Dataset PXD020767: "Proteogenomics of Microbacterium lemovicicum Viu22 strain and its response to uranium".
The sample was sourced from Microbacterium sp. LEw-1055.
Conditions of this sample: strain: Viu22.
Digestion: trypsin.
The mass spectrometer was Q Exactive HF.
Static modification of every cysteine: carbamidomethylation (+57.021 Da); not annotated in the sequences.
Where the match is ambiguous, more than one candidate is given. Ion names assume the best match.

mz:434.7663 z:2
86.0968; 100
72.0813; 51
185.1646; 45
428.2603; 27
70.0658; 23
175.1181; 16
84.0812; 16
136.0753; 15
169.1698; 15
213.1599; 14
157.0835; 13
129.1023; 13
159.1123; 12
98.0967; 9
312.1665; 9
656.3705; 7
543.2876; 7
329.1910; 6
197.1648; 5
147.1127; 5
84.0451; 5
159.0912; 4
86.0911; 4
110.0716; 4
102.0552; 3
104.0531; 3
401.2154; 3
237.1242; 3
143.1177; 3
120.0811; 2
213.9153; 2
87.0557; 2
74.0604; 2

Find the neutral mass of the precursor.
It is 867.518 Da, since (m/z − 1.00728) × 2 gives that value.

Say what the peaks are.
* 86.0968 = imm L/I
* 72.0813 = imm V
* 185.1646 = a2
* 428.2603 = y4
* 70.0658 = imm P
* 175.1181 = y1
* 213.1599 = b2
* 312.1665 = y3-NH3
* 656.3705 = y6
* 543.2876 = y5
* 329.1910 = y3

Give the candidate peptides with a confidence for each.
LVIDVPGR (99%)

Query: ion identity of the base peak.
The peak at m/z 86.0968 is assigned to imm L/I, which represents the immonium ion of leucine or isoleucine.

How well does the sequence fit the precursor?
The theoretical m/z is 434.7662, which gives an error of +0.3 ppm.